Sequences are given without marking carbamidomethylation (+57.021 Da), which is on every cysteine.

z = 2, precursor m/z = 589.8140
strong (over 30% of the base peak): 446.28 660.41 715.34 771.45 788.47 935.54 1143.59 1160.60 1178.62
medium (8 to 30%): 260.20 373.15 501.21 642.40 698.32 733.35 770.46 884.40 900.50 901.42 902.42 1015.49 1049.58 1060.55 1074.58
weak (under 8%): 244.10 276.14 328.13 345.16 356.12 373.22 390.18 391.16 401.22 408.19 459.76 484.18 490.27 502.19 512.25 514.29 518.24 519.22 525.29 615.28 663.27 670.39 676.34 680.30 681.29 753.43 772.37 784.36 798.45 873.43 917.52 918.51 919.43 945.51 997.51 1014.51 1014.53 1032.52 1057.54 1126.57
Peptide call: ENFQK[+86.0368]WLK
Estimated probability: 90%
Competing matches: none found
Elemental formula: C56H83N13O15
Mass error: +0.2 ppm
Intensity explained: 73%
From protein: Transgelin-2 (Tagln2, Q9WVA4)
Position in protein: 50-57
Protein's organism: Mus musculus
Measured neutral mass: 1177.613 Da
Stretches of unproven order: none
Identified fragments: {"b2": 244.10, "y2": 260.20, "FQ internal": 276.14, "b3-H2O": 373.15, "K[+86.0368]W-CO internal": 373.22, "NFQ internal": 390.18, "b3": 391.16, "K[+86.0368]W internal": 401.22, "y3": 446.28, "y6-NH3²⁺": 459.76, "FQK[+86.0368] internal": 490.27, "b4-H2O": 501.21, "b4-NH3": 502.19, "b4": 519.22, "y7²⁺": 525.29, "y4-H2O": 642.40, "y4": 660.41, "FQK[+86.0368]W internal": 676.34, "b5-H2O": 715.34, "b5": 733.35, "y5-NH3": 771.45, "y5": 788.47, "b6-H2O": 901.42, "b6-NH3": 902.42, "y6-NH3": 918.51, "b6": 919.43, "y6": 935.54, "b7-H2O": 1014.51, "b7-NH3": 1015.49, "b7": 1032.52, "y7": 1049.58, "precursor": 1178.62}

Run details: Organism(s): Mus musculus. Experimental condition: material: kidney. The digestion used trypsin. Acquisition instrument: timsTOF Pro. Fragment m/z values are singly charged equivalents where a charge could be assigned, and as recorded otherwise.